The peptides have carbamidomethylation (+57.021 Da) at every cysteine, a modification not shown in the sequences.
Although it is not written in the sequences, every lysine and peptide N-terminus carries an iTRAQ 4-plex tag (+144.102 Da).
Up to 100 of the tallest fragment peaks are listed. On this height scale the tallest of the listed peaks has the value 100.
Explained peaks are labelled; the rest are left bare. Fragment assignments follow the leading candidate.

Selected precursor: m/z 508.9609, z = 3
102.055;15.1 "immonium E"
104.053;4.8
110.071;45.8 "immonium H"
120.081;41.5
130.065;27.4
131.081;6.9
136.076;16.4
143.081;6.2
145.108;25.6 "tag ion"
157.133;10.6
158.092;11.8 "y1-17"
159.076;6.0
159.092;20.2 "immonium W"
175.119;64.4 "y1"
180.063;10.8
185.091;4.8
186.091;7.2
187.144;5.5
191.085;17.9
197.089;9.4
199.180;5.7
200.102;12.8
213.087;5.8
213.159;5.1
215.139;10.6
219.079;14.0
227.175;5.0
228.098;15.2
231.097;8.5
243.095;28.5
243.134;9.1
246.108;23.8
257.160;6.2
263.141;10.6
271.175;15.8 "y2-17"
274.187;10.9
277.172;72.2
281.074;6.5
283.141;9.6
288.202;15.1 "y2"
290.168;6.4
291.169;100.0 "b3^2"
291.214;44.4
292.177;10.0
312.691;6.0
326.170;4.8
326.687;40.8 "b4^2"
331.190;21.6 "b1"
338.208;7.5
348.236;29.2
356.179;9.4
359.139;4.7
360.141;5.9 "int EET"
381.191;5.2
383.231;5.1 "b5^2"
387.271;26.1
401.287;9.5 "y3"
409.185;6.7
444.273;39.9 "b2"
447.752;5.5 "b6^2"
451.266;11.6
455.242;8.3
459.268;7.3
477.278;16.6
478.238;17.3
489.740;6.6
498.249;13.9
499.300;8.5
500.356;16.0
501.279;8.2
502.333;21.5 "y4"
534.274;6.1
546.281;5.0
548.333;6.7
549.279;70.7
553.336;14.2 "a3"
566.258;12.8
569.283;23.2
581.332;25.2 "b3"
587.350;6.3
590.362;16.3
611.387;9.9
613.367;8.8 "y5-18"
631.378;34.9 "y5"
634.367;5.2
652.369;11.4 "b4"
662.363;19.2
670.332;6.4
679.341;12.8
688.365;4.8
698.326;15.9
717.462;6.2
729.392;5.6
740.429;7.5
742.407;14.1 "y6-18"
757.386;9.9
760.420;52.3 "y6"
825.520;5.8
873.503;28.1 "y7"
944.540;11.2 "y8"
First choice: WIHALEETILR
Conf.: 0.99
PTMs: only the fixed ones
Chemical formula: C68[13C]3H113N18[15N]O18
Mass error: +1.8 ppm
Share of listed intensity explained: 41%
Backbone bonds with an ion: 10 of 10
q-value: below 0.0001
Stretches of unproven order: none

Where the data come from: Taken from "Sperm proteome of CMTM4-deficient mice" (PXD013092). Sample organism: Mus musculus. The sample: material: sperm; itraq mix: Cmtm4 knockout and wild type. The enzyme used for digestion was trypsin. Acquisition was done on Q Exactive.